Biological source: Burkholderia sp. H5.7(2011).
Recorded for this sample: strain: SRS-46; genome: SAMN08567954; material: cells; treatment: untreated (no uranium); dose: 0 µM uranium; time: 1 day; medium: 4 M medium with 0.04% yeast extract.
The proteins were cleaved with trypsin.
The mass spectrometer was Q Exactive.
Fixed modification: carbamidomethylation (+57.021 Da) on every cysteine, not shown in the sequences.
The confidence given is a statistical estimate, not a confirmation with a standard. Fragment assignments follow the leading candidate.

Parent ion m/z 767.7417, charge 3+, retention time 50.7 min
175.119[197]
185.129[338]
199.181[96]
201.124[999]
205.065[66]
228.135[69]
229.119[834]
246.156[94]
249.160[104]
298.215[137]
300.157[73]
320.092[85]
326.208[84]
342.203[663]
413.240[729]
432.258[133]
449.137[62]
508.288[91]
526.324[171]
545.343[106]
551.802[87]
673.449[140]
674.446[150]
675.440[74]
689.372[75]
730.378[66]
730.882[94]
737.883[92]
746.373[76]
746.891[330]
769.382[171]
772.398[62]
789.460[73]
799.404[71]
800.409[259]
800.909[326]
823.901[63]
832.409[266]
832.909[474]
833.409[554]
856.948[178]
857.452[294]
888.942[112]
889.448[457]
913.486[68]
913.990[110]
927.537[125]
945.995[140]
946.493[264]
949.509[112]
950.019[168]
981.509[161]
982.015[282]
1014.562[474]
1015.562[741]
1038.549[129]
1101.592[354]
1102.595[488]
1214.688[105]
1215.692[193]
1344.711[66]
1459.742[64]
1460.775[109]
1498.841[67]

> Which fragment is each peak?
[(175.119, "y1 +R"), (246.156, "y2 +A"), (432.258, "y4 +SV"), (545.343, "y5 +L"), (1014.562, "y9"), (1101.592, "y10 +S"), (229.119, "b2 +DI"), (342.203, "b3 +I"), (413.240, "b4 +A"), (526.324, "b5 +I"), (201.124, "a2"), (298.215, "int. IIA"), (320.092, "int. GM[+15.9949]D"), (449.137, "int. GM[+15.9949]DE")]

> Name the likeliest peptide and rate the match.
DIIAILGM[+15.9949]DELSPEDKLSVAR [0.99]

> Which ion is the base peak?
Identity of m/z 201.124: a2 - the first 2 residues (DI), charge 1+, minus CO.

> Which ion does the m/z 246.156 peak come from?
The identity of the m/z 246.156 peak is y2: the last 2 residues (AR), charge 1+.

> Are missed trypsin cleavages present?
1 found, after K16.